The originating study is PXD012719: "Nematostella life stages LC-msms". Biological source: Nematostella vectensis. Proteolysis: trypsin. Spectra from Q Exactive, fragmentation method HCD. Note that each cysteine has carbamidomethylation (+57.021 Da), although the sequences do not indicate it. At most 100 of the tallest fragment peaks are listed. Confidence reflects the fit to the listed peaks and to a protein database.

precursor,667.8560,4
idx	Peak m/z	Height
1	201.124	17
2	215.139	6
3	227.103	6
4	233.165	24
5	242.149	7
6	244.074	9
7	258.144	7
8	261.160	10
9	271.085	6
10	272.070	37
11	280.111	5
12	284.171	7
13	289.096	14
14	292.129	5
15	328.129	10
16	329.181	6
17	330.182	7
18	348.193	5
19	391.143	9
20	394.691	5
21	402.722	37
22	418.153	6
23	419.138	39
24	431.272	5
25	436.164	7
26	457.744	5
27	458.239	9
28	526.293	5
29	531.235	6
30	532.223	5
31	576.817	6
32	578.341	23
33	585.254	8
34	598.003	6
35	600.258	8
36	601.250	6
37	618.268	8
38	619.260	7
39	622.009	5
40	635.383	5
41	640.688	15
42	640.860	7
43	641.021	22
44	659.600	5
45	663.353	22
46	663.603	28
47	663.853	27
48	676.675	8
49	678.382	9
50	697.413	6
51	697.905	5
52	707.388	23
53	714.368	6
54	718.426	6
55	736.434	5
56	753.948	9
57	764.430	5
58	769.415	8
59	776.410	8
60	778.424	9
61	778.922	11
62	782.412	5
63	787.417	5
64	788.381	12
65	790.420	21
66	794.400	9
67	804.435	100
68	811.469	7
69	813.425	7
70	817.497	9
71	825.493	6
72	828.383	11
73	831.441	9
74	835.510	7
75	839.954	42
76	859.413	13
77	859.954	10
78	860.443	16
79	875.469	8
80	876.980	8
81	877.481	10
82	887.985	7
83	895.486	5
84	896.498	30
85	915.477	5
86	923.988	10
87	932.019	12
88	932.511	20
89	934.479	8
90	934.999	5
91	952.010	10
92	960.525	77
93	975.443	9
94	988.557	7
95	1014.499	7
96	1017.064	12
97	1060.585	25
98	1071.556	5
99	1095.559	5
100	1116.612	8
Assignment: QCFLSLGALVNRITYQPEFKQR, probability 0.99
Mods: only the fixed ones
Theoretical neutral mass: 2667.3955 Da
Mass error: -0.2 ppm
Backbone bonds with an ion: 14 of 21
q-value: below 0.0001
Source protein: Vitellogenin (NEMVEDRAFT_v1g205229, A7S177)
Taxon: Nematostella vectensis
Precursor neutral mass: 2667.395 Da
Residues the ladder does not order: Q1-C2, N11-T14, Y15-Q16, K20-R22
Marked peaks: 431.272 (y3 +KQR) | 578.341 (y4 +F) | 707.388 (y5 +E) | 804.435 (y6 +P) | 402.722 (y6^2) | 1095.559 (y8 +YQ) | 790.420 (y12^2) | 839.954 (y13^2 +V) | 896.498 (y14^2 +L) | 598.003 (y14^3) | 932.019 (y15^2 +A) | 960.525 (y16^2 +G) | 640.688 (y16^3) | 1017.064 (y17^2 +L) | 678.382 (y17^3) | 1060.585 (y18^2 +S) | 289.096 (b2 +QC) | 436.164 (b3 +F) | 915.477 (y7-NH3) | 457.744 (y7-H2O^2) | 458.239 (y7-NH3^2) | 831.441 (y13-NH3^2) | 887.985 (y14-NH3^2) | 952.010 (y16-NH3^2) | 271.085 (b2-H2O) | 272.070 (b2-NH3) | 418.153 (b3-H2O) | 419.138 (b3-NH3) | 531.235 (b4-H2O) | 532.223 (b4-NH3) | 618.268 (b5-H2O) | 619.260 (b5-NH3) | 788.381 (b7-H2O) | 859.413 (b8-H2O) | 1071.556 (b10-H2O) | 778.424 (b14-H2O^2) | 778.922 (b14-NH3^2) | 859.954 (b15-H2O^2) | 860.443 (b15-NH3^2) | 923.988 (b16-H2O^2) | 663.353 (p-H2O^4) | 663.603 (p-NH3^4) | 201.124 (int(LS)) | 215.139 (int(IT)) | 227.103 (int(PE)) | 233.165 (int(FL-CO)) | 242.149 (int(LGA)) | 258.144 (int(SLG)) | 261.160 (int(FL)) | 292.129 (int(YQ)) | 329.181 (int(SLGA)) | 330.182 (int(FLS-H2O)) | 348.193 (int(FLS)) | 641.021 (y16^3+i) | 663.853 (p-NH3^4+i)